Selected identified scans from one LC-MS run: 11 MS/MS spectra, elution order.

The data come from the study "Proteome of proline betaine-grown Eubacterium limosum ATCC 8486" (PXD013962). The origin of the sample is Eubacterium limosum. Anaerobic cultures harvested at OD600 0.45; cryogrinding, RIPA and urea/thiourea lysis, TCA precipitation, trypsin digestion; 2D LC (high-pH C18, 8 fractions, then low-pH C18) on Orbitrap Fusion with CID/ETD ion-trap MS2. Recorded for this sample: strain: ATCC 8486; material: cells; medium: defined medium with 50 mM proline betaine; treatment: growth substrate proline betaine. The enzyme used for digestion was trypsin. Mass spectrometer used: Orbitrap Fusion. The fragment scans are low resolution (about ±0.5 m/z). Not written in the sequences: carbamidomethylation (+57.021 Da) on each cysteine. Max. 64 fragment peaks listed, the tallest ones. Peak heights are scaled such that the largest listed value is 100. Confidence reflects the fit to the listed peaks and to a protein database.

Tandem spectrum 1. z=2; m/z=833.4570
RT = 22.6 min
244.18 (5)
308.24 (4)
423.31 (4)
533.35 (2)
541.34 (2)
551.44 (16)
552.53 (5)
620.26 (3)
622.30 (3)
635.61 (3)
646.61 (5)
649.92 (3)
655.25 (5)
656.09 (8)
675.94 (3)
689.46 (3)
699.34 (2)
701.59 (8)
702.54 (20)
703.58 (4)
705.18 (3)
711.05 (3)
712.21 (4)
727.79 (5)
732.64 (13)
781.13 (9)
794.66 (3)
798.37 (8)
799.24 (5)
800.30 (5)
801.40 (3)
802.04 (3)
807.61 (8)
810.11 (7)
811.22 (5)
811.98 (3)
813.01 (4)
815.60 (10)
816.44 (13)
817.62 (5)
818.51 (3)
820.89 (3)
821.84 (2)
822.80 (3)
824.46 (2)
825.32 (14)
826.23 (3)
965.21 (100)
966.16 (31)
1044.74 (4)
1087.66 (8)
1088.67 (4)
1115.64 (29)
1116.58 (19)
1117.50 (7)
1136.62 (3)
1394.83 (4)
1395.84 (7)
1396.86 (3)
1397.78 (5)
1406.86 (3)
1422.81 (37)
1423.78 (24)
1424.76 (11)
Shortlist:
#1 RIPYGGTANNAPPIPK, probability 0.99
Precursor error: -0.2 ppm | Bond coverage: 5 of 15 | From protein: HTH cro/C1-type domain-containing protein (B2M23_11175, A0AAC9QUR5)
Peaks accounted for:
244.18  y2
533.35  y5-H2O
551.44  y5
552.53  y5 isotope
622.30  y6
798.37  b8-H2O
799.24  b8-H2O isotope
816.44  b8
817.62  b8 isotope
824.46  precursor-H2O++
825.32  precursor-NH3++
1044.74  b10
1087.66  a11
1115.64  b11
1116.58  b11 isotope
1136.62  y12
1394.83  a14
1422.81  b14
1423.78  b14 isotope

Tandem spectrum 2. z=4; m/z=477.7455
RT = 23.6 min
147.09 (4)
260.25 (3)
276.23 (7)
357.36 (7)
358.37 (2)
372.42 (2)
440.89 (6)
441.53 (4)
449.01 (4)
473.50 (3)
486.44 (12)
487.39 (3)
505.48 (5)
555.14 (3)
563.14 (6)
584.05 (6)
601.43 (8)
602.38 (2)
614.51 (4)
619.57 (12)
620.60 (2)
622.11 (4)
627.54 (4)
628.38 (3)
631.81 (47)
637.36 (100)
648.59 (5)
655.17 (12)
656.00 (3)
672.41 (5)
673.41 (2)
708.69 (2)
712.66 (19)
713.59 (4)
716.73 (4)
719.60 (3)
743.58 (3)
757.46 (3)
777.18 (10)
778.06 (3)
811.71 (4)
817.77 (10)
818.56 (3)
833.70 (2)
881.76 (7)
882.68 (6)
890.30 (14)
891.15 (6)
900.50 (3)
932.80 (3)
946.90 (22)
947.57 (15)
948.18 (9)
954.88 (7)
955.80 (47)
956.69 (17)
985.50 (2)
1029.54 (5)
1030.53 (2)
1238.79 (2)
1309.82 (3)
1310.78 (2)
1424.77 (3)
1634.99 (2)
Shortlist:
#1 EEVPEAEVEHEKEILK, probability 0.98
Precursor error: +0.3 ppm | Bond coverage: 6 of 15 | From protein: Elongation factor Ts (tsf, A0AAC9QXP3)
Peaks accounted for:
147.09  y1
260.25  y2
449.01  y7++
563.14  y9++
627.54  y10++
637.36  b6-H2O
655.17  b6
656.00  b6 isotope
890.30  y15++

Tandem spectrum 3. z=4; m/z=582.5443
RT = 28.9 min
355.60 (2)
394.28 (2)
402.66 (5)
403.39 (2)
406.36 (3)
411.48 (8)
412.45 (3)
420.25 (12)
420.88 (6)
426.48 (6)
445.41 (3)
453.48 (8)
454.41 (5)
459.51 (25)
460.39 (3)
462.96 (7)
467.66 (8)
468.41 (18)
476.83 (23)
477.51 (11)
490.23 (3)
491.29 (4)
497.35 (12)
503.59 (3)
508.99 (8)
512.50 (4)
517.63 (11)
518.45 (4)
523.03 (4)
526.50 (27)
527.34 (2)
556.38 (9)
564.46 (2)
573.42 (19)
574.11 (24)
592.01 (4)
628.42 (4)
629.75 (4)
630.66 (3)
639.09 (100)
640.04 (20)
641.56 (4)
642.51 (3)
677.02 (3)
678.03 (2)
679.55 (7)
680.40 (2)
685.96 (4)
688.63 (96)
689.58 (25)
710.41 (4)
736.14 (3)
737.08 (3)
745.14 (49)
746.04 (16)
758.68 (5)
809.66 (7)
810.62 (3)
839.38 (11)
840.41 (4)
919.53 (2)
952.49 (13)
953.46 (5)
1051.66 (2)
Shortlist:
#1 TDHLNEELVMTQEGLDNLKK, probability 0.90
Precursor error: +0.3 ppm | Bond coverage: 5 of 19 | From protein: Transcription elongation factor GreA (greA, A0AAC9QTA2)
Peaks accounted for:
420.25  b7++
459.51  y12+++
476.83  b8++
497.35  y13+++
526.50  b9++
573.42  y10++
592.01  b10++
639.09  y11++
688.63  y12++
710.41  b6
745.14  y13++
809.66  y14++
839.38  b7
840.41  b7 isotope
952.49  b8
953.46  b8 isotope
1051.66  b9

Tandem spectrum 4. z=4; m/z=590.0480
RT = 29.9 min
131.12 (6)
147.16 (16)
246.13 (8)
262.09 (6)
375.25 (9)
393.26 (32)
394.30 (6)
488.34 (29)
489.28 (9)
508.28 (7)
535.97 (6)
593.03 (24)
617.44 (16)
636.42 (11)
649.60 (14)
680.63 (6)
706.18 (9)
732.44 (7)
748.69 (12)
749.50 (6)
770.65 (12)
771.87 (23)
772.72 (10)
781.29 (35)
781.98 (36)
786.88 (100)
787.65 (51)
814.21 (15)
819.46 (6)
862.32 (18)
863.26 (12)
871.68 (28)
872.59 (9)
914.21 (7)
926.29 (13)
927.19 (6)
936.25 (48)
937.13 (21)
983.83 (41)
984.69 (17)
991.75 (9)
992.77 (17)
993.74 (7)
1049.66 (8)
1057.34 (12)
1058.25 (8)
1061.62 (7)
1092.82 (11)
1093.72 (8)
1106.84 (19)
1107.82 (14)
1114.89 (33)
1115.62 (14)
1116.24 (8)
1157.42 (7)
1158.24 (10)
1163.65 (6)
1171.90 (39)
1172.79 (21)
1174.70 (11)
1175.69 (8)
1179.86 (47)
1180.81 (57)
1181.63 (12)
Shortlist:
#1 EVFDKEPHANLLESDELLMK, probability 0.90
Precursor error: +0.4 ppm | Bond coverage: 4 of 19 | From protein: Amino acid-binding protein (B2M23_12540, A0AAC9QV75)
Peaks accounted for:
147.16  y1
983.83  b17++
991.75  y17++
1114.89  y19++

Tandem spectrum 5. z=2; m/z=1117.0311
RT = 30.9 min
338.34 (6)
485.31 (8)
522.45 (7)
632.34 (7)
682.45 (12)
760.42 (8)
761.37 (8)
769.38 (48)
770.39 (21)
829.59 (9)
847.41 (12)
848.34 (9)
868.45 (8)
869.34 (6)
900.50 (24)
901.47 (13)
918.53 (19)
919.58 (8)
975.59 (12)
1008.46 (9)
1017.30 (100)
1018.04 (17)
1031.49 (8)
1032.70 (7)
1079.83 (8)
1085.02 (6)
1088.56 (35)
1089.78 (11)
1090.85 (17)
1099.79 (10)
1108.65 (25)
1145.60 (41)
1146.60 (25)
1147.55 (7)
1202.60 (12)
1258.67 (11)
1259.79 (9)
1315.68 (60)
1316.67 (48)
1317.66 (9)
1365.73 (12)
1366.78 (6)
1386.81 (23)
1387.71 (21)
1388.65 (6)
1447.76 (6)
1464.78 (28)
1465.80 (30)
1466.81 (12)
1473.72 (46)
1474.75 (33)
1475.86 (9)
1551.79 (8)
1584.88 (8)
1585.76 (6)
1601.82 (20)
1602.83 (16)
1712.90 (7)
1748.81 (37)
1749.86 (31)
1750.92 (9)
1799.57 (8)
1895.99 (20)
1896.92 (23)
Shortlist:
#1 SIHFFQSAGLNYVSCSPYR, probability 0.99
Precursor error: +2.4 ppm | Bond coverage: 13 of 18 | From protein: Pyruvate, phosphate dikinase (B2M23_15665, A0AAC9QWD3)
Peaks accounted for:
485.31  b4
522.45  y4
632.34  b5
682.45  y5
760.42  b6
769.38  y6
770.39  y6 isotope
829.59  b7-H2O
847.41  b7
868.45  y7
900.50  b8-H2O
918.53  b8
919.58  b8 isotope
975.59  b9
1017.30  y17++
1031.49  y8
1088.56  b10
1145.60  y9
1146.60  y9 isotope
1202.60  b11
1258.67  y10
1259.79  y10 isotope
1315.68  y11
1316.67  y11 isotope
1365.73  b12
1366.78  b12 isotope
1386.81  y12
1387.71  y12 isotope
1447.76  b13-NH3
1464.78  b13
1465.80  b13 isotope
1473.72  y13
1474.75  y13 isotope
1551.79  b14
1584.88  y14-NH3
1585.76  y14-NH3 isotope
1601.82  y14
1602.83  y14 isotope
1748.81  y15
1749.86  y15 isotope
1895.99  y16 or b17

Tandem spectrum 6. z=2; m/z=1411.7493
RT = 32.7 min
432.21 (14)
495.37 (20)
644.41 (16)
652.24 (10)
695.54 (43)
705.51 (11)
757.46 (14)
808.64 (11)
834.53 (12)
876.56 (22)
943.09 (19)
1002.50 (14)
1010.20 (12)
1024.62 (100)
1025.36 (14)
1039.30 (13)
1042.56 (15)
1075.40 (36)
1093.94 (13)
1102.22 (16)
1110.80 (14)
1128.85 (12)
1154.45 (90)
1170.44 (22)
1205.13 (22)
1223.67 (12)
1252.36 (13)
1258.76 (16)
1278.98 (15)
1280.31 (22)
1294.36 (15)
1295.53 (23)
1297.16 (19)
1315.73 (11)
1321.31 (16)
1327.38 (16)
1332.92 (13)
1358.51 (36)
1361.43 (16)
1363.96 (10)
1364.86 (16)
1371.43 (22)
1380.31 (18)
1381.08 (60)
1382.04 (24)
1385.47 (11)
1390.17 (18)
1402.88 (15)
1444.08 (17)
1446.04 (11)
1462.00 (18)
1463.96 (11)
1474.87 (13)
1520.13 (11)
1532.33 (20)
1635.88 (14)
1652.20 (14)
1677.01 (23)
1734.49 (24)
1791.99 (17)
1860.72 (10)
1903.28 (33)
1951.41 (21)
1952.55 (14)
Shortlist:
#1 VAMITSATPGCGGGTGPITTALLAQHVIK, probability 0.90
Precursor error: +0.4 ppm | Bond coverage: 9 of 28 | From protein: Bifunctional protein FolD (folD, A0AAC9QSF5)
Peaks accounted for:
695.54  y6
757.46  b8-H2O
808.64  y7
1024.62  y21++
1075.40  y22++
1093.94  y10
1110.80  y23++
1154.45  y24++
1402.88  precursor-H2O++
1462.00  y14
1677.01  y17

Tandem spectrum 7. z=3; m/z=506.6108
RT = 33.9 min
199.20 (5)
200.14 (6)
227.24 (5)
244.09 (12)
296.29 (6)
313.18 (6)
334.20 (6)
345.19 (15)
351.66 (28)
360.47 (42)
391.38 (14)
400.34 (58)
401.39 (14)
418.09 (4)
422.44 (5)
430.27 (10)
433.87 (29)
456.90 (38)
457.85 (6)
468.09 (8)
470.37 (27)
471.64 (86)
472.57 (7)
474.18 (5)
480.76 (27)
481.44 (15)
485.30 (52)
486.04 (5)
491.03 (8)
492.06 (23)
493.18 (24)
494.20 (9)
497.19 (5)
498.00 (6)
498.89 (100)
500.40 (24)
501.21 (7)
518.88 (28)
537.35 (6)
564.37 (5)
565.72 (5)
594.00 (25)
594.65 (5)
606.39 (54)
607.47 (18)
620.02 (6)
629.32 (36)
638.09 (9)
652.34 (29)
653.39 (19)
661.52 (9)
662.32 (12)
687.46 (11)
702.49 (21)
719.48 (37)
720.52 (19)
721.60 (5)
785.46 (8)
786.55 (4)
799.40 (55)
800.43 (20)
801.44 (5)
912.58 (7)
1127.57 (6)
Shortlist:
#1 VPPAGAIIFCTFPK, probability 0.99
Precursor error: -0.4 ppm | Bond coverage: 7 of 13
Peaks accounted for:
227.24  y2-NH3
244.09  y2
360.47  b8++
391.38  y3
400.34  y6++
433.87  b9++
456.90  y7++
493.18  b6
494.20  b6 isotope
564.37  b11++
606.39  b7
607.47  b7 isotope
638.09  b12++
652.34  y5
661.52  y12++
719.48  b8
720.52  b8 isotope
799.40  y6
800.43  y6 isotope
912.58  y7
1127.57  b11

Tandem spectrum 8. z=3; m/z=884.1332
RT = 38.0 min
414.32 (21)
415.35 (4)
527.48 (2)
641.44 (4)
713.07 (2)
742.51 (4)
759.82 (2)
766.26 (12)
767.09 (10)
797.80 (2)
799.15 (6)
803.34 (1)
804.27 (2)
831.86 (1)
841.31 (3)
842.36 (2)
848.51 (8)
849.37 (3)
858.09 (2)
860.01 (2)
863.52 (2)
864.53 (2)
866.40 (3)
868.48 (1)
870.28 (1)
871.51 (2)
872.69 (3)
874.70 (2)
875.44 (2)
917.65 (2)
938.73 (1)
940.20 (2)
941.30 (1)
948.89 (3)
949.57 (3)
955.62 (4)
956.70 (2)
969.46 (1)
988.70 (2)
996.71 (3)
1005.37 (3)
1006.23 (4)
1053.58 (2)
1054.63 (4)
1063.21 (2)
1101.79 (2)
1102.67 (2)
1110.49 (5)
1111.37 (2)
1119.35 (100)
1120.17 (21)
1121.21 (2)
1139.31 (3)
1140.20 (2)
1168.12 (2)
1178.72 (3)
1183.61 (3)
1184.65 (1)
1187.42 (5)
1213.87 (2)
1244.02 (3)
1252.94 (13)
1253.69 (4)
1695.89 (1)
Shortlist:
#1 NYGGGYSGNVTITQALVNSLNIPAVK, probability 0.90
Precursor error: +0.6 ppm | Bond coverage: 10 of 25
Peaks accounted for:
414.32  y4
415.35  y4 isotope
641.44  y6
742.51  b15++
799.15  b16++
848.51  b17++
955.62  y9
956.70  y9 isotope
969.46  b10
996.71  b20-H2O++
1054.63  y10
1101.79  y21++
1119.35  b22++
1183.61  b12
1184.65  b12 isotope
1187.42  y24++
1252.94  b25++
1695.89  b17

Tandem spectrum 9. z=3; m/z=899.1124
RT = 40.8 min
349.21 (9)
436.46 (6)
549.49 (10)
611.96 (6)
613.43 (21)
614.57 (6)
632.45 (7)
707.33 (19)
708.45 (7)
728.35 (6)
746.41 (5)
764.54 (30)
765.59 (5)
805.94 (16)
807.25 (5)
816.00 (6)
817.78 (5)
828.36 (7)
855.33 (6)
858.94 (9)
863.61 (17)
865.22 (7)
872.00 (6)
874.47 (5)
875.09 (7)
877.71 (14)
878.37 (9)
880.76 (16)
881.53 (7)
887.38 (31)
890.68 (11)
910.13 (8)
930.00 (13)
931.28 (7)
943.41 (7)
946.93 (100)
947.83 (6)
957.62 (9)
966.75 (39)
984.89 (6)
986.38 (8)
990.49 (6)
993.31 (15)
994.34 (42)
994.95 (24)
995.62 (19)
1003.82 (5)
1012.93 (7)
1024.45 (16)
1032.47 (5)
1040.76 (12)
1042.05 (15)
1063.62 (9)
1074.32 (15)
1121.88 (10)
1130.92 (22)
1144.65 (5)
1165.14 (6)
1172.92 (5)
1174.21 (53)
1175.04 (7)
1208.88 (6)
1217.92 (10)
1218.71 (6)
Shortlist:
#1 GM[Oxidation]ASPENFKLLEDLADALGGTISSSR, probability 0.90
Precursor error: -0.6 ppm | Bond coverage: 8 of 25 | From protein: Electron transfer flavoprotein subunit alpha (B2M23_01170, A0A0U3GD27)
Peaks accounted for:
349.21  y3
436.46  y4
549.49  y5
632.45  y6-H2O
707.33  y7
708.45  y7 isotope
764.54  y8
765.59  y8 isotope
877.71  y9
910.13  b17++
957.62  b18-H2O++
966.75  b18++
986.38  b19-H2O++
994.95  b19++
1063.62  y11
1074.32  b21++
1121.88  b22-H2O++
1130.92  b22++
1174.21  b23++
1217.92  b24++

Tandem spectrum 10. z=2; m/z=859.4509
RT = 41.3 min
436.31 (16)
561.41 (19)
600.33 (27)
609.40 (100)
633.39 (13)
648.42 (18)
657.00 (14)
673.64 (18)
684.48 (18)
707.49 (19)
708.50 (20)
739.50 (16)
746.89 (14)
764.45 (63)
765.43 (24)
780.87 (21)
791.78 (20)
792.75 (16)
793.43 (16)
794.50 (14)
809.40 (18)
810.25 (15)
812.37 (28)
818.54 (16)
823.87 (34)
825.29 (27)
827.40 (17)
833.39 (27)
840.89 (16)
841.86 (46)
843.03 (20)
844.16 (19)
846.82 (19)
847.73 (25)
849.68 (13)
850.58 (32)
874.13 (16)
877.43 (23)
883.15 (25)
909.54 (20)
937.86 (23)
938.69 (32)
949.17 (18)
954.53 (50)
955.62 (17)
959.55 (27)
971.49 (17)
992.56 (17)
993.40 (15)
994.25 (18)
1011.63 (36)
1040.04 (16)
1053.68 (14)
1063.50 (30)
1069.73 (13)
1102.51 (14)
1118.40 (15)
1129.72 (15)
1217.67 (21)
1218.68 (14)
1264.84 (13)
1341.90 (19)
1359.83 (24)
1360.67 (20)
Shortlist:
#1 LLEDLADALGGTISSSR, probability 0.90
Precursor error: -1.2 ppm | Bond coverage: 5 of 16 | From protein: Electron transfer flavoprotein subunit alpha (B2M23_01170, A0A0U3GD27)
Peaks accounted for:
436.31  y4
633.39  y6-NH3
707.49  y7
764.45  y8
765.43  y8 isotope
850.58  precursor-H2O++
877.43  y9
954.53  b9
955.62  b9 isotope
1011.63  b10
1063.50  y11

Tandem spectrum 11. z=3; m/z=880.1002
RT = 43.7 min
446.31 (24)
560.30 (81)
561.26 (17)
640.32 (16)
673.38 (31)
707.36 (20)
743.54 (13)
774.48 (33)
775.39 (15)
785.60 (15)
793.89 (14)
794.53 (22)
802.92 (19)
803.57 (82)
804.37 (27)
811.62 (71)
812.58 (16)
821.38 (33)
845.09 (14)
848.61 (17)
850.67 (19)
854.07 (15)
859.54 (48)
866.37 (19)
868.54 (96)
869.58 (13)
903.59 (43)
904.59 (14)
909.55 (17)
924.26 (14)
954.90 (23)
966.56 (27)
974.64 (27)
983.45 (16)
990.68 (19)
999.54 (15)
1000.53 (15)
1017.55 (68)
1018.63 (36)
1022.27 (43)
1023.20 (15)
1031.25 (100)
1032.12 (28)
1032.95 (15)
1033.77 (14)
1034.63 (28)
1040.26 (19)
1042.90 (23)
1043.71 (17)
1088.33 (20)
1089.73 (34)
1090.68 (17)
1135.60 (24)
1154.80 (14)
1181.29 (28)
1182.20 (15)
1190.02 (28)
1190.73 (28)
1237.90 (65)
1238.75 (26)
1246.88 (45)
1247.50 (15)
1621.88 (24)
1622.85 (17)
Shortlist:
#1 M[Oxidation]NGQIFNPVPFEITMETLNDALK, probability 0.90
Precursor error: -1.2 ppm | Bond coverage: 12 of 22
Peaks accounted for:
446.31  y4
560.30  y5 or b5
673.38  y6
707.36  b6
743.54  b13-H2O++
774.48  y7
775.39  y7 isotope
793.89  b14-H2O++
811.62  y14++
821.38  b7
859.54  b15-H2O++
868.54  b15++
903.59  y8
904.59  y8 isotope
909.55  y16++
966.56  y17++
974.64  b17-H2O++
983.45  b17++
999.54  b9-H2O
1000.53  b9-NH3
1017.55  b9
1018.63  b9 isotope
1031.25  b18-H2O++ or y18-H2O++
1034.63  y9
1040.26  y18++ or b18++
1135.60  y10
1154.80  b20++
1181.29  b21-H2O++
1190.02  b21++
1246.88  b22++
1621.88  y14
1622.85  y14 isotope